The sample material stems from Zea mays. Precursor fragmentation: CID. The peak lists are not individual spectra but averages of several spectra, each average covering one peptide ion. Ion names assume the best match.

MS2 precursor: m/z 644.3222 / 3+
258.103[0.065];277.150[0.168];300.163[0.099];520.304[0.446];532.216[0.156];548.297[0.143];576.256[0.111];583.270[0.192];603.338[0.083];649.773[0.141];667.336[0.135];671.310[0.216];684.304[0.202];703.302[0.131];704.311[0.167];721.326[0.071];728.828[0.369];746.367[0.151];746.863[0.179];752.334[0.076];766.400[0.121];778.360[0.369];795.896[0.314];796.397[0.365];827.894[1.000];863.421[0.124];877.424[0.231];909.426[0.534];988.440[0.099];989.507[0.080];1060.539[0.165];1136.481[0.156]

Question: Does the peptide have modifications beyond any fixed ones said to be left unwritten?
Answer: Yep: oxidation on M11.

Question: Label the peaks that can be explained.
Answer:
y(4) 520.30
y(5) 667.34
y(6) 766.40
y(10)++ 671.31
y(11)++ 728.83
y(12)++ 778.36
y(13)++ 827.89
y(14)++ 909.43
b(2) 277.15
b(9)++ 583.27
y(5)-CH4SO 603.34
y(12)-CH4SO++ 746.37
y(13)-CH4SO++ 795.90
y(14)-CH4SO++ 877.42
y(12)-CH4SO++ M+1 746.86
y(13)-CH4SO++ M+1 796.40

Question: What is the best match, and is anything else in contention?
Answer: LYVVDHHDWVM[Oxidation]PYLK (confidence 0.99)

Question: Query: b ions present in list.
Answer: b2 and b9.

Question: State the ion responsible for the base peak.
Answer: m/z: 827.894 | Ion: y(13)++ | Description: the last 13 residues (VVDHHDWVMPYLK), charge 2+

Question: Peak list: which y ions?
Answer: y4, y5, y6, y10, y11, y12, y13 and y14.